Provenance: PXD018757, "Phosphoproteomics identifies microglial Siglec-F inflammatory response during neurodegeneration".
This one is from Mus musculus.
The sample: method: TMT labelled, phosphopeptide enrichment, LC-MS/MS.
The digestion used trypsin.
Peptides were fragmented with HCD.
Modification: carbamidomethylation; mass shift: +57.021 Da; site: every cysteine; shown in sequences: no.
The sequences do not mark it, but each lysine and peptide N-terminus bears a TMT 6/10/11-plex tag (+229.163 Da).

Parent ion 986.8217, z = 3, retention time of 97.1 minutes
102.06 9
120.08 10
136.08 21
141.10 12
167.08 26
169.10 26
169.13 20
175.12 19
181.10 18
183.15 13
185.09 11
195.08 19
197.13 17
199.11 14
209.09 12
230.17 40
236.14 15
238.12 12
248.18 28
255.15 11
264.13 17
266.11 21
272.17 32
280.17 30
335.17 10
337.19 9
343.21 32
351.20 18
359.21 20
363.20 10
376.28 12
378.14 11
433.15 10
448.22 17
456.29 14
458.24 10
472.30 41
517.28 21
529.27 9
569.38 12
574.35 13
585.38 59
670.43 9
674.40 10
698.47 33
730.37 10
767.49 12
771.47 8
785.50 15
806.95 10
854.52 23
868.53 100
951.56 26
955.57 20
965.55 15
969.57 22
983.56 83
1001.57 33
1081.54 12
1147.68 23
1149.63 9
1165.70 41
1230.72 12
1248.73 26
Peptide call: ELILSS(+79.97)EPS(+79.97)PAVT(+79.97)PVTPTTLIAPR, 80% or ELILSS(+79.97)EPS(+79.97)PAVTPVT(+79.97)PTTLIAPR, 5%
Localization is not certain.
Neutral mass: 2957.443 Da
Labelled peaks under the best match: [(175.12, "y1 +R"), (272.17, "y2 +P"), (343.21, "y3 +A"), (456.29, "y4 +I"), (569.38, "y5 +L"), (670.43, "y6 +T"), (771.47, "y7 +T"), (868.53, "y8 +P"), (969.57, "y9 +T"), (1165.70, "y11 +PV"), (359.21, "b1 +E"), (472.30, "b2 +L"), (585.38, "b3 +I"), (698.47, "b4 +L"), (785.50, "b5 +S"), (1081.54, "b7 +S(+79.97)E"), (255.15, "y2-NH3"), (951.56, "y9-H2O"), (1147.68, "y11-H2O"), (574.35, "y11-H2O²⁺"), (1248.73, "y12-H3PO4"), (674.40, "y13-H3PO4²⁺"), (767.49, "b5-H2O"), (854.52, "b6-H3PO4"), (983.56, "b7-H3PO4"), (141.10, "internal-PA-CO"), (169.10, "internal-PA"), (169.13, "internal-PV-CO"), (181.10, "internal-TP-H2O"), (197.13, "internal-PV"), (199.11, "internal-TP"), (378.14, "internal-VT(+79.97)P"), (433.15, "internal-PS(+79.97)PA"), (102.06, "E immonium"), (230.17, "tag ion")]